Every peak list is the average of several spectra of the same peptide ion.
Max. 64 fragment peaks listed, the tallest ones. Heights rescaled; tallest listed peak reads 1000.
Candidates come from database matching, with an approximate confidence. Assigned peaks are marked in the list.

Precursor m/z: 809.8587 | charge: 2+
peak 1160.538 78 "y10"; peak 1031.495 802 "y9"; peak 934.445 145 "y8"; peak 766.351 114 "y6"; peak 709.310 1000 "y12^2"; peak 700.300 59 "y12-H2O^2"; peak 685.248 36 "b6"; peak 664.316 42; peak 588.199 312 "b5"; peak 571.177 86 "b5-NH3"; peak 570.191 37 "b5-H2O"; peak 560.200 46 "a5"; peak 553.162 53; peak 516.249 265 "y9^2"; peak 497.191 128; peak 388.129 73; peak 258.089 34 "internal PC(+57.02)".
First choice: SNPC(+57.02)EPPAGC(+57.02)LNFR 0.90
Modifications: carbamidomethylation on C4 and carbamidomethylation on C10
Chemical formula: C67H103N21O22S2
Theoretical neutral mass: 1617.7028 Da
From protein: Methionine S-methyltransferase (MMT1, Q8W519)
Location: 424-437
Species: Zea mays

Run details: Sample origin: Zea mays. Fragmentation was done with CID.